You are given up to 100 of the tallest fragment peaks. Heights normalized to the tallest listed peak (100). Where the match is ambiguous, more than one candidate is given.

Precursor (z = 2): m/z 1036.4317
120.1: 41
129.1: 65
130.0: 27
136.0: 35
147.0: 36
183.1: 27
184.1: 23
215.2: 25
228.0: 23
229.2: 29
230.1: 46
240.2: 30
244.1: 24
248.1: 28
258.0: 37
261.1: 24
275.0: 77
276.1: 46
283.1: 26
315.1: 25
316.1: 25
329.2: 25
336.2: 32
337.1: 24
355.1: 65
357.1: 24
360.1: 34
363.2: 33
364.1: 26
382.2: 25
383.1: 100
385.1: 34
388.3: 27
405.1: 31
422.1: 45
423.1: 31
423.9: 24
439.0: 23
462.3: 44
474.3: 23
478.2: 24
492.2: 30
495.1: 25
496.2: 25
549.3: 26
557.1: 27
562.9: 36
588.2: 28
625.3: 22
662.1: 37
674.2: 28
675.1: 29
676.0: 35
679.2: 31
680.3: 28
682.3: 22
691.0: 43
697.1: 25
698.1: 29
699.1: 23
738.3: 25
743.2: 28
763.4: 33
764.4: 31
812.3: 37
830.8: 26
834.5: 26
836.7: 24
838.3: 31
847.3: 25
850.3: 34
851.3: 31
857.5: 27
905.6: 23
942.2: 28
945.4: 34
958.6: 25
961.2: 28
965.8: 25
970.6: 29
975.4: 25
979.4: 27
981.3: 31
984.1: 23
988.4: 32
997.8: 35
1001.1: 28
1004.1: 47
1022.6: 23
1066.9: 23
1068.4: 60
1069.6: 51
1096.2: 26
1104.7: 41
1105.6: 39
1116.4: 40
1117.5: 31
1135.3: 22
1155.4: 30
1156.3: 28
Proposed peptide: C[Carbamidomethyl]NFQEMFNYFQAESEK (confidence 99%)
PTMs: carbamidomethylation on C1
Share of listed intensity explained: 15%
Bond coverage: 7 of 15
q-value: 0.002
Neutral mass: 2070.849 Da
Fragment annotation:
| m/z | ion |
|---|---|
| 275.0 | b(2) |
| 129.1 | y(1)-18 |
| 422.1 | b(3) |
| 120.1 | imm(F) |
| 258.0 | b(2)-17 |
| 147.0 | y(1) |
| 136.0 | imm(Y) |
| 363.2 | y(3) |
| 838.3 | y(7) |
| 679.2 | b(5) |
| 492.2 | y(4) |
| 674.2 | y(6)-17 |

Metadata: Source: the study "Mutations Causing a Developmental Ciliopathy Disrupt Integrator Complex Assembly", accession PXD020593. The study covers Drosophila melanogaster and Homo sapiens. Nuclear extracts, anti-FLAG agarose immunoprecipitation, S-Trap digestion with trypsin; nanoLC-MS/MS on C18 PepMap column, Orbitrap Fusion, positive mode top-speed DDA with ion-trap CID MS/MS, label free. Sample details: strain: S2. The peptides result from digestion with trypsin. Instrument for these spectra: Orbitrap Fusion. Fragment m/z values are accurate only to about 0.5.